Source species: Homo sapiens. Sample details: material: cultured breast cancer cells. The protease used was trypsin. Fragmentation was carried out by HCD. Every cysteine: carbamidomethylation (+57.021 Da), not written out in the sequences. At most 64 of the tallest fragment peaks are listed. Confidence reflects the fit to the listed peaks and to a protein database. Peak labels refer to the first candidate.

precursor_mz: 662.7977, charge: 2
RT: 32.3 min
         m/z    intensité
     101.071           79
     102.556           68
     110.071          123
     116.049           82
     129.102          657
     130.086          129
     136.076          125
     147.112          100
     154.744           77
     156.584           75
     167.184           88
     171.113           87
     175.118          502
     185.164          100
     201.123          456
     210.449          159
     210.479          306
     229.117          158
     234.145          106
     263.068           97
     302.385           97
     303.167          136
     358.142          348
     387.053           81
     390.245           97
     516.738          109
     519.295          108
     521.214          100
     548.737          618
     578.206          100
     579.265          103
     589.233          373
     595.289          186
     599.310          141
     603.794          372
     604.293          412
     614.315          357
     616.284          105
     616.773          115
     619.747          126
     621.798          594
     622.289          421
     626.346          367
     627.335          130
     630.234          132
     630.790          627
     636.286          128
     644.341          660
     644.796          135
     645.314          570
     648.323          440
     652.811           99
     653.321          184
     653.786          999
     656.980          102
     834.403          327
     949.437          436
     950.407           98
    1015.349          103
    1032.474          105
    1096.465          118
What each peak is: y1+ (147.112); y2+ (234.145); y3+ (390.245); y4+ (519.295); y5+ (648.323); y6+ (834.403); y7+ (949.437); y8+ (1096.465); y8++ (548.737); b2+ (229.117); y1-H2O+ (129.102); y1-NH3+ (130.086); y8-CH4SO+ (1032.474); y8-CH4SO++ (516.738); b3-H2O+ (358.142); a2+ (201.123); precursor-CH4SO++ (630.790); precursor-H2O++ (653.786)
ID: EVM[Oxidation]DWEERSK (0.99)
Mods: oxidation on M3 | Calculated monoisotopic mass: 1323.5765 Da | Mass error: +3.3 ppm | Matched intensity: 41% | Cleavages seen: 8 of 9 | Protein: Mitogen-activated protein kinase 9 (MAPK9, P45984) | Residues: 359-368 | Taxon: Homo sapiens | Residues the ladder does not order: E1-V2